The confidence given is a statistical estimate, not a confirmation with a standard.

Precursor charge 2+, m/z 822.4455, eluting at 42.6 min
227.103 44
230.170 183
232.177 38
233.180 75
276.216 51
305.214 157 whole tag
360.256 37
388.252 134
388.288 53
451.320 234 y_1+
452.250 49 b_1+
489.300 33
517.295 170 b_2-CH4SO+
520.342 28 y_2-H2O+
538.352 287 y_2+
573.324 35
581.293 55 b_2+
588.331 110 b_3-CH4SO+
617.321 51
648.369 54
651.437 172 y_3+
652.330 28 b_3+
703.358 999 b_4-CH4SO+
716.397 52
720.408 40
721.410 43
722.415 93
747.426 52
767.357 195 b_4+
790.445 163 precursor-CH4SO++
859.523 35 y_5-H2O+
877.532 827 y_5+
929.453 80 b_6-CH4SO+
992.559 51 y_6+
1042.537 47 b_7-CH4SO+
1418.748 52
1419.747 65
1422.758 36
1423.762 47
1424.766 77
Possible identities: {"[TMTpro]-M[Oxidation]EADPELSK[TMTpro]": 0.99}
PTMs: a TMTpro tag on the N-terminus, oxidation on M1 and a TMTpro tag on K9
Calculated monoisotopic mass: 1642.8733 Da
Precursor error: +1.9 ppm
Intensity explained: 73%
Backbone bonds with an ion: 7 of 8
Organism: Mus musculus
Order taken from the database: P5-E6

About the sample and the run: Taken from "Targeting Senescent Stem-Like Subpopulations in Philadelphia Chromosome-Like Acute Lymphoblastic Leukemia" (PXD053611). The sample material stems from Mus musculus. The study looks for mechanisms of therapeutic escape in CRLF2-rearranged Ph-like acute lymphoblastic leukemia patient-derived xenografts treated in vivo with the JAK inhibitor ruxolitinib. Leukemia cells harvested at five treatment timepoints from two xenograft models were combined in one TMT16 phosphoproteomics pool. The pool was fractionated, and each run is one fraction. Experimental condition: run type: fraction series; material: leukemia cells from xenograft; health: CRLF2-rearranged Ph-like B-cell acute lymphoblastic leukemia; treatment: ruxolitinib in vivo; extract: TiO2 phosphopeptide enrichment; mixed channels: ruxolitinib 0, 3, 7, 28, 56 days in two xenograft models; fraction: 20. Digested with trypsin. Spectra from Q Exactive HF, fragmentation method HCD.